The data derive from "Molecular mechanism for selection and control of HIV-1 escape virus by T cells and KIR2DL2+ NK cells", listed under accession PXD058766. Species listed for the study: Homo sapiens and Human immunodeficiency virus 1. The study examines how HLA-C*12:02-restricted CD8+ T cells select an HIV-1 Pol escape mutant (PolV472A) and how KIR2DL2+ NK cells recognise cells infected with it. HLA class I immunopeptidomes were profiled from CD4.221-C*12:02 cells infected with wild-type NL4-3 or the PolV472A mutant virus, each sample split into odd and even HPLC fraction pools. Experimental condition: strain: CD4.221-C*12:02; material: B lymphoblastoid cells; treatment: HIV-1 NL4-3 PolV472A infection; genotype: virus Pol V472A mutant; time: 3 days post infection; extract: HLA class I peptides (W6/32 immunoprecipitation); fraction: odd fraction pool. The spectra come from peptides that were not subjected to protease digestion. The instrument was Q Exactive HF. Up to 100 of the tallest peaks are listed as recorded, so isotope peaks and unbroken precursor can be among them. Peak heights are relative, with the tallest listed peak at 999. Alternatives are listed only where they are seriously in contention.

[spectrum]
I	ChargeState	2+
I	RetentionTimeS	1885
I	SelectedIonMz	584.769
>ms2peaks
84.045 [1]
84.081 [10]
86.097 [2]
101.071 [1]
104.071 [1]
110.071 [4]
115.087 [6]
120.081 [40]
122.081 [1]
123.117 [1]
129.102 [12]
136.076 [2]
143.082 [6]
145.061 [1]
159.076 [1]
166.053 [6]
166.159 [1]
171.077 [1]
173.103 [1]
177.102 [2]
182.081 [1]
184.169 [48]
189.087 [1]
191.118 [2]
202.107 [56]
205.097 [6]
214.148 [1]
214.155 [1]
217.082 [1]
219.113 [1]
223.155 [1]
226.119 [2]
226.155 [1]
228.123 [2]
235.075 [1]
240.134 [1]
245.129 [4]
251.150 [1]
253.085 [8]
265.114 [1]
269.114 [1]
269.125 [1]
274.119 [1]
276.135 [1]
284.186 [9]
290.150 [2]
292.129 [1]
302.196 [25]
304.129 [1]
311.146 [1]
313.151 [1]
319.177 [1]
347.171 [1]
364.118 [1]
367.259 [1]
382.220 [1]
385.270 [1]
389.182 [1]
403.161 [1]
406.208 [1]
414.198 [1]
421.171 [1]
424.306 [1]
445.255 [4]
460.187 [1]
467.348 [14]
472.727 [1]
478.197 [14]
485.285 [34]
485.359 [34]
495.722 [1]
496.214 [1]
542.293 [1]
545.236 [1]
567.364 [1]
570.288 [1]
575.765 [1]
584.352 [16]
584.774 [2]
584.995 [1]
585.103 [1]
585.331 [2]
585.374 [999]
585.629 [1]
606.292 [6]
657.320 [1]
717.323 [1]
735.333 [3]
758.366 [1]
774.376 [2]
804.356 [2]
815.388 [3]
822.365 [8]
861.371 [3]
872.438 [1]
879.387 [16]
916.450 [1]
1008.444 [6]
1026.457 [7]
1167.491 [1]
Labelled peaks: 166.053 is y1, 253.085 is y2, 478.197 is y4, 606.292 is y5, 735.333 is y6, 822.365 is y7, 879.387 is y8, 1026.457 is y9, 143.082 is b2, 290.150 is b3, 347.171 is b4, 916.450 is b9, 189.087 is y2-CH4SO, 235.075 is y2-H2O, 364.118 is y3-NH3, 414.198 is y4-CH4SO, 460.187 is y4-H2O, 542.293 is y5-CH4SO, 717.323 is y6-H2O, 758.366 is y7-CH4SO, 804.356 is y7-H2O, 815.388 is y8-CH4SO, 861.371 is y8-H2O, 1008.444 is y9-H2O, 545.236 is b6-H2O, 115.087 is a2, 319.177 is a4, 575.765 is parent-H2O²⁺, 274.119 is internal-FGS-H2O, 276.135 is internal-AFG, 292.129 is internal-FGS, 313.151 is internal-PQS, 421.171 is internal-FGSE, 84.045 is immonium E-H2O, 84.081 is immonium K-NH3, 101.071 is immonium Q, 120.081 is immonium F
Top hit: AAFGSEKPQSM(+15.99)
How sure: 0.99
Next best: none
PTMs: oxidation on M11
Taxon: Homo sapiens
Neutral mass: 1167.523 Da
Order taken from the database: P8-Q9